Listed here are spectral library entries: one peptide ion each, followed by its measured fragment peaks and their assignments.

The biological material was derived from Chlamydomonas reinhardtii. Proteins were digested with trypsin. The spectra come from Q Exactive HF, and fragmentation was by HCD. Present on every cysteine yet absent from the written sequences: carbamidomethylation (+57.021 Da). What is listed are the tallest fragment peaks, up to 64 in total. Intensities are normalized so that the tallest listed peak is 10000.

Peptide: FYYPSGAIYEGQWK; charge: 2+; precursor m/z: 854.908
136.076	10000 imm(Y)
120.081	6984 imm(F)
283.144	5980 a2
175.119	2457
313.151	1922 int(PSGA)
530.328	1847
267.149	1792
1165.632	1733
954.540	1638
311.139	1600 b2
295.143	1529
272.171	1249
518.273	1028 y4
159.091	1004 imm(W)
212.103	991
333.192	983 y2
810.368	818 y6
129.103	795 y1-H2O
326.171	782
285.157	767
439.258	717
1252.670	672
242.114	671 int(PSG)
293.114	641 int(YE)
657.357	627
426.235	608 int(PSGAI)
235.109	582
185.092	577 int(PS)
157.097	569 int(PS-CO)
1415.741	568
147.112	510 y1
398.241	504
642.396	499
130.086	492 y1-NH3
299.137	480
158.093	476 int(GQ-CO)
1235.609	464 y11
167.081	415 int(PS-H2O)
255.146	414
186.088	409 int(GQ)
1051.537	401 y9
543.327	395
1138.562	391 y10
224.103	390 int(PSG-H2O)
923.467	389 y7
838.465	389
242.150	379 int(GAI)
645.361	378
216.099	376 int(SGA)
304.130	376
315.128	369 int(EGQ)
251.103	369
119.049	352
367.162	350
262.151	336
476.214	332
411.262	331
201.123	324
1068.574	317
443.231	306
265.120	304 int(YE-CO)
628.334	303
743.450	298
647.316	283 y5
Probability correct: 99%